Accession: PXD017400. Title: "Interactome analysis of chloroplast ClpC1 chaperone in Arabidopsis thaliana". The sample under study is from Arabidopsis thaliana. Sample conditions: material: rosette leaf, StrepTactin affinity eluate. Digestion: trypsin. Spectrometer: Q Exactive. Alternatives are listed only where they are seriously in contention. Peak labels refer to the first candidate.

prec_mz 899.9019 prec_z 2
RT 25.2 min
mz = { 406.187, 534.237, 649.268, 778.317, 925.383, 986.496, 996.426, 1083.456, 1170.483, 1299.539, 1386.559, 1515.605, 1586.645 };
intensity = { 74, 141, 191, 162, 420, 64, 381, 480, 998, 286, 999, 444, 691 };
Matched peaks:
  406.187 y3
  534.237 y4
  649.268 y5
  778.317 y6
  925.383 y7
  996.426 y8
  1083.456 y9
  1170.483 y10
  1299.539 y11
  1386.559 y12
  1515.605 y13
  1586.645 y14
Top hit: VLAESESSAFEDQC(+57.02)GR(+14.02) (prob. 80%); or VLAESESSAFED(+14.02)QC(+57.02)GR (prob. 5%)
Precursor neutral mass: 1797.789 Da